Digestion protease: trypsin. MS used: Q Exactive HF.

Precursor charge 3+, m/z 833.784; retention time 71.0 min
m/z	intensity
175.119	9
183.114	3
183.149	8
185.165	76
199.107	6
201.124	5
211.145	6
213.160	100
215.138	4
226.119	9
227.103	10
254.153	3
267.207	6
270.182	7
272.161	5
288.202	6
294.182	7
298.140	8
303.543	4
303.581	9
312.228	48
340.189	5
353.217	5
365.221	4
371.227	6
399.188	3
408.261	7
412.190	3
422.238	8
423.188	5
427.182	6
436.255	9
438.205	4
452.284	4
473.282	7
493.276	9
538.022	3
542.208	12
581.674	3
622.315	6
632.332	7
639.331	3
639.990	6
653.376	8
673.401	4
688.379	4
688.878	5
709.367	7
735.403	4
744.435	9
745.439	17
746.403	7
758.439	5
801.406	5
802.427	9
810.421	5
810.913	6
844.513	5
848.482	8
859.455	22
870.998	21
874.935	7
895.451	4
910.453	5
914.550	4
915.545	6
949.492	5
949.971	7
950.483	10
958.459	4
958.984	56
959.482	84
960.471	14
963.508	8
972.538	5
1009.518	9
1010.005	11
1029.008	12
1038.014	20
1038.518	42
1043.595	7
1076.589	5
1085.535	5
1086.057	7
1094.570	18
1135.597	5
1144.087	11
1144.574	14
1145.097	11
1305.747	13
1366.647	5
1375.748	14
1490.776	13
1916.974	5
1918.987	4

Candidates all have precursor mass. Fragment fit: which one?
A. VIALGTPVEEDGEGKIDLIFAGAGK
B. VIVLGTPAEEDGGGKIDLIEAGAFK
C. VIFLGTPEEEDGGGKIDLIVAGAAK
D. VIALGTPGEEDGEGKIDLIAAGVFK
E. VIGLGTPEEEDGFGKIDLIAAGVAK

Candidate B, VIVLGTPAEEDGGGKIDLIEAGAFK.

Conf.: near certain, 99%
Ions assigned: b2 = 213.160, y19^2 13C = 959.482, a2 = 185.165, y19^2 = 958.984, b3 = 312.228, y21^2 13C = 1038.518, y21^2 = 1038.014, y22^2 = 1094.570, y14 = 1375.748, y15 = 1490.776, int PAEED = 542.208, y21-H2O^2 = 1029.008, y23^2 = 1144.087, y19-NH3^2 = 950.483, y5 = 493.276, y20^2 = 1009.518, y9 = 963.508, int PAE = 298.140, y4 = 422.238, y8 = 848.482, y2 = 294.182, int VLG = 270.182, y19-H2O^2 = 949.971, y22-NH3^2 = 1086.057, y17^2 = 874.935, int PAEE = 427.182, y6 = 622.315, int TP = 199.107, int VLGT = 371.227, y14^2 13C = 688.878, y22-H2O^2 = 1085.535, y16^2 = 810.421, y10 = 1076.589, y18^2 = 910.453, y19 = 1916.974, int LGT = 272.161, y16-H2O^2 = 801.406, y23-NH3^2 = 1135.597, y14^2 = 688.379, y7 = 735.403, y3 = 365.221, int TPAE = 399.188, y3^2 = 183.114